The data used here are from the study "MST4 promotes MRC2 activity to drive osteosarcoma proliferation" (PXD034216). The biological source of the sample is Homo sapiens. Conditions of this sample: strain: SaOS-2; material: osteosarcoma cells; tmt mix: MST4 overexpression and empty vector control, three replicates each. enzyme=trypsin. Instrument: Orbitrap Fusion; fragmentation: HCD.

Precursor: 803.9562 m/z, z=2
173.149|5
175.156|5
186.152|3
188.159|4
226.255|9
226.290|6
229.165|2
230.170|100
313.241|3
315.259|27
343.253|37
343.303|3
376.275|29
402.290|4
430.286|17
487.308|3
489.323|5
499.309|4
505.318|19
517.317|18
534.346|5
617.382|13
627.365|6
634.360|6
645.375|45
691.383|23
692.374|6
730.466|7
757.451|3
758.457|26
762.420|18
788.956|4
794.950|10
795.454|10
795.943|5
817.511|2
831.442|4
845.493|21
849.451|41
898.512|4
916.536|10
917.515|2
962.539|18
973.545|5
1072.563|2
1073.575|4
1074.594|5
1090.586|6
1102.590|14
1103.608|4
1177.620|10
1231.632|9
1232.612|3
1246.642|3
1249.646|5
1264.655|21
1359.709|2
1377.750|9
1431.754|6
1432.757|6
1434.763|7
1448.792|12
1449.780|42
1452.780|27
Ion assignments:
m/z 376.28: y1 +K[TMT6plex]
m/z 505.32: y2 +E
m/z 634.36: y3 +E
m/z 691.38: y4 +G
m/z 762.42: y5 +A
m/z 849.45: y6 +S
m/z 962.54: y7 +I
m/z 1090.59: y8 +Q
m/z 1177.62: y9 +S
m/z 1264.66: y10 +S
m/z 343.25: b1 +[TMT6plex]-L
m/z 430.29: b2 +S
m/z 517.32: b3 +S
m/z 645.38: b4 +Q
m/z 758.46: b5 +I
m/z 845.49: b6 +S
m/z 916.54: b7 +A
m/z 973.55: b8 +G
m/z 1102.59: b9 +E
m/z 1231.63: b10 +E
m/z 487.31: y2-18
m/z 831.44: y6-18
m/z 1073.58: y8-17
m/z 1246.64: y10-18
m/z 499.31: b3-18
m/z 627.37: b4-18
m/z 898.51: b7-18
m/z 315.26: a1
m/z 402.29: a2
m/z 489.32: a3
m/z 617.38: a4
m/z 730.47: a5
m/z 1074.59: a9
m/z 794.95: precursor-18(2+)
m/z 230.17: whole tag
m/z 795.45: precursor-18(2+) 13C
Best hit: [TMT6plex]-LSSQISAGEEK[TMT6plex] (very high, 99%)
Mods: a TMT 6/10/11-plex tag on the N-terminus and a TMT 6/10/11-plex tag on K11; Molecular formula: C63[13C]8H121N15[15N]2O24; Monoisotopic mass: 1605.8979 Da; Intensity explained: 76%; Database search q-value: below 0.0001; Species: Homo sapiens; Neutral mass: 1605.898 Da; Residues whose order the peaks leave open: none